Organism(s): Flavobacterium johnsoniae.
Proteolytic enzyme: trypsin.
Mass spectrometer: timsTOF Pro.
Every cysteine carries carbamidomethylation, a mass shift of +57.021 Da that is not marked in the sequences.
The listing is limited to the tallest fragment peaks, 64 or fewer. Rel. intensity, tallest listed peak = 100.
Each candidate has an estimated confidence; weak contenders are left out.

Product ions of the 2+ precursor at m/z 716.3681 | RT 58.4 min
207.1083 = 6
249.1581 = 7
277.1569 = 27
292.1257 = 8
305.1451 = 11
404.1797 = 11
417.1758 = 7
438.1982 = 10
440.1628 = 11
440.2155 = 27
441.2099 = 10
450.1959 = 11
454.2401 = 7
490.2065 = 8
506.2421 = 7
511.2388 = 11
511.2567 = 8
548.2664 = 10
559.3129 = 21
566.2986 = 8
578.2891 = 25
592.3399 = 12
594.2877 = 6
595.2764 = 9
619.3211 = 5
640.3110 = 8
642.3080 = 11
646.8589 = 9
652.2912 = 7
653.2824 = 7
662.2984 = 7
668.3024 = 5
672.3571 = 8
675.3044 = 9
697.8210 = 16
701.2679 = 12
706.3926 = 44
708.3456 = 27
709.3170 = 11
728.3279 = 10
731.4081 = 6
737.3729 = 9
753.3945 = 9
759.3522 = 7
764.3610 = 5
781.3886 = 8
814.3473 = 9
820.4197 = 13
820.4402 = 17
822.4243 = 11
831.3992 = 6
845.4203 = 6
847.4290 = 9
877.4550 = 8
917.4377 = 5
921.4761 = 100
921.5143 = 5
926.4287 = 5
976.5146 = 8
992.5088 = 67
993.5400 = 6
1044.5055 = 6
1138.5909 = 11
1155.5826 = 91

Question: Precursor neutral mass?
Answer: Neutral mass: 1430.722 Da; formula: (m/z − 1.00728) × 2.

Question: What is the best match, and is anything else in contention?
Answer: YLYATNFAINNK
Match confidence: 99%

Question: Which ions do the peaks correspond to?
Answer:
  249.16 a2
  277.16 b2
  440.22 b3
  450.20 YATN internal
  511.26 b4
  559.31 y5
  578.29 y10^2
  594.29 b5-H2O
  706.39 y6
  708.35 b6-H2O
  709.32 b6-NH3
  820.44 y7
  921.48 y8
  926.43 b8-H2O
  992.51 y9
  1155.58 y10

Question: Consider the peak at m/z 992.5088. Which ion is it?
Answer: The peak at m/z 992.5088 is assigned to y9, which represents the last 9 residues (ATNFAINNK), charge 1+.

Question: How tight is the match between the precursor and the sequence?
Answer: The mass error is +1.6 ppm, as the calculated m/z is 716.3670.